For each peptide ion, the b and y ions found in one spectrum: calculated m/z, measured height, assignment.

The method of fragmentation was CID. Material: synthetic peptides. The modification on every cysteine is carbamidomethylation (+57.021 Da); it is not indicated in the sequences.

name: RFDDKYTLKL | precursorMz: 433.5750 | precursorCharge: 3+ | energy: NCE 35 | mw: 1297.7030
mz,intensity,Ion
132.1019,0.050,y(1)
187.1441,0.020,y(3)²⁺
260.1969,0.080,y(2)
304.1768,0.020,b(2)
319.1996,0.130,y(5)²⁺
331.6665,0.030,b(5)²⁺
373.2809,0.070,y(3)
383.2471,0.210,y(6)²⁺
413.1981,0.150,b(6)²⁺
419.2037,1.000,b(3)
440.7606,0.280,y(7)²⁺
463.7220,0.010,b(7)²⁺
474.3286,0.210,y(4)
498.2740,0.020,y(8)²⁺
520.2640,0.090,b(8)²⁺
534.2307,0.240,b(4)
584.3115,0.450,b(9)²⁺
637.3920,0.250,y(5)
662.3256,0.150,b(5)
1039.5208,0.030,b(8)

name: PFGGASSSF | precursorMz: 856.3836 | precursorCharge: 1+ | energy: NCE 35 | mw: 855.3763
mz,intensity,Ion
245.1284,0.034,b(2)
253.1183,0.045,y(2)
302.1499,0.056,b(3)
340.1503,0.056,y(3)
359.1714,0.146,b(4)
427.1823,0.079,y(4)
430.2085,0.787,b(5)
498.2195,0.472,y(5)
517.2405,0.551,b(6)
555.2409,0.180,y(6)
604.2725,0.876,b(7)
612.2624,0.832,y(7)
691.3046,1.000,b(8)
759.3308,0.405,y(8)

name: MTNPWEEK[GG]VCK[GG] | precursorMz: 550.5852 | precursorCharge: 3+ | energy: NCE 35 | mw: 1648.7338
mz,intensity,Ion
233.0954,0.100,b(2)
260.6310,0.070,y(3)²⁺
261.1557,0.130,y(1)
347.1384,0.050,b(3)
381.7000,0.050,y(4)²⁺
421.1864,0.290,y(2)
444.1911,0.220,b(4)
446.2213,0.060,y(5)²⁺
510.7426,0.100,y(6)²⁺
520.2548,0.300,y(3)
565.7504,0.060,b(8)²⁺
603.7822,0.060,y(7)²⁺
615.2846,0.040,b(9)²⁺
630.2704,0.040,b(5)
652.3086,0.640,y(8)²⁺
695.2999,0.110,b(10)²⁺
709.3301,1.000,y(9)²⁺
759.3130,0.560,b(6)
762.3927,0.090,y(4)
888.3557,0.030,b(7)
891.4353,0.060,y(5)
1020.4778,0.020,y(6)

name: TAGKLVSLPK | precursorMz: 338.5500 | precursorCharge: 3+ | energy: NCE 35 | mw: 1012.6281
mz,intensity,Ion
173.0921,0.140,b(2)
222.6445,0.020,y(4)²⁺
244.1656,0.040,y(2)
272.1787,0.130,y(5)²⁺
285.6841,0.060,b(6)²⁺
329.2001,0.060,b(7)²⁺
357.2496,0.020,y(3)
421.2789,1.000,y(8)²⁺
444.2816,0.120,y(4)
456.7975,0.310,y(9)²⁺
471.2926,0.010,b(5)
543.3501,0.010,y(5)
570.3610,0.010,b(6)
656.4341,0.020,y(6)

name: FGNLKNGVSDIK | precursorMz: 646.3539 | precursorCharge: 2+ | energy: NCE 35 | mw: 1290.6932
mz,intensity,Ion
205.0972,0.060,b(2)
260.1969,0.740,y(2)
309.6765,0.010,y(6)²⁺
319.1401,0.050,b(3)
337.6847,0.020,b(6)²⁺
366.1954,0.030,b(7)²⁺
366.6980,0.010,y(7)²⁺
375.2238,0.180,y(3)
415.7296,0.040,b(8)²⁺
430.7455,0.030,y(8)²⁺
432.2242,0.040,b(4)
459.2456,0.040,b(9)²⁺
462.2558,0.560,y(4)
516.7591,0.190,b(10)²⁺
544.3090,1.000,y(10)²⁺
560.3191,0.560,b(5)
561.3243,0.390,y(5)
572.8196,0.290,y(11)²⁺
573.3011,0.190,b(11)²⁺
618.3457,0.930,y(6)
674.3621,0.280,b(6)
731.3835,0.100,b(7)
732.3887,0.880,y(7)
830.4519,0.400,b(8)
860.4836,0.070,y(8)
917.4839,0.140,b(9)
1032.5109,0.830,b(10)
1087.6106,0.040,y(10)
1144.6321,0.020,y(11)
1145.5950,0.380,b(11)

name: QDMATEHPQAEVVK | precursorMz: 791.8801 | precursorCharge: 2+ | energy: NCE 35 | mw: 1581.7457
mz,intensity,Ion
244.0928,0.044,b(2)
246.1812,0.044,y(2)
345.2496,0.099,y(3)
375.1333,0.088,b(3)
385.7240,0.033,y(7)²⁺
407.1634,0.011,b(7)²⁺
446.1704,0.088,b(4)
454.2534,0.077,y(8)²⁺
455.6898,0.022,b(8)²⁺
474.2922,0.077,y(4)
518.7747,0.044,y(9)²⁺
519.7191,0.033,b(9)²⁺
545.3293,0.220,y(5)
547.2181,0.066,b(5)
555.2377,0.055,b(10)²⁺
569.2986,0.088,y(10)²⁺
604.8171,0.154,y(11)²⁺
619.7590,0.077,b(11)²⁺
669.2932,0.121,b(12)²⁺
670.3373,0.934,y(12)²⁺
673.3879,0.077,y(6)
676.2607,0.165,b(6)
718.8274,0.077,b(13)²⁺
727.8508,0.308,y(13)²⁺
770.4407,1.000,y(7)
813.3196,0.165,b(7)
907.4996,0.472,y(8)
910.3723,0.022,b(8)
1036.5422,0.154,y(9)
1038.4309,0.022,b(9)
1109.4680,0.066,b(10)
1137.5898,0.231,y(10)
1208.6270,0.088,y(11)
1238.5106,0.077,b(11)
1337.5791,0.121,b(12)
1339.6675,0.033,y(12)
1436.6475,0.121,b(13)
1454.6945,0.011,y(13)

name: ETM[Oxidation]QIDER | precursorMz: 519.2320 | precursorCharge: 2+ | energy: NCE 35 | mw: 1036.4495
mz,intensity,Ion
175.1190,0.129,y(1)
304.1616,0.516,y(2)
378.1329,0.032,b(3)
404.1869,0.258,y(6)²⁺
419.1885,1.000,y(3)
454.7108,0.065,y(7)²⁺
506.1915,0.065,b(4)
532.2725,0.355,y(4)
660.3311,0.419,y(5)
734.3026,0.161,b(6)
807.3665,0.032,y(6)
863.3452,0.032,b(7)

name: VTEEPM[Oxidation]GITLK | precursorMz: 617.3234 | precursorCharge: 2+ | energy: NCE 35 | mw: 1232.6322
mz,intensity,Ion
201.1234,0.090,b(2)
260.1969,0.020,y(2)
330.1660,0.030,b(3)
361.2445,0.320,y(3)
388.2227,0.200,y(7)²⁺
459.2086,0.320,b(4)
474.3286,0.020,y(4)
517.2654,0.180,y(9)²⁺
531.3501,0.080,y(5)
567.7892,0.230,y(10)²⁺
678.3855,0.020,y(6)
703.2967,0.030,b(6)
775.4382,1.000,y(7)
873.4022,0.230,b(8)
904.4808,0.300,y(8)
974.4500,0.030,b(9)
1033.5234,0.440,y(9)
1087.5339,0.050,b(10)
1134.5710,0.020,y(10)

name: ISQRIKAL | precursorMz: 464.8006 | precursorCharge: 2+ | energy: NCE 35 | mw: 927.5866
mz,intensity,Ion
201.1234,0.050,b(2)
203.1390,0.130,y(2)
331.2340,0.060,y(3)
363.7347,0.140,b(6)²⁺
364.7425,0.090,y(6)²⁺
399.2532,0.950,b(7)²⁺
408.2585,1.000,y(7)²⁺
444.3181,0.030,y(4)
485.2831,0.060,b(4)
598.3671,0.150,b(5)
600.4191,0.050,y(5)
726.4621,0.360,b(6)
728.4777,0.120,y(6)
797.4992,0.050,b(7)
815.5098,0.120,y(7)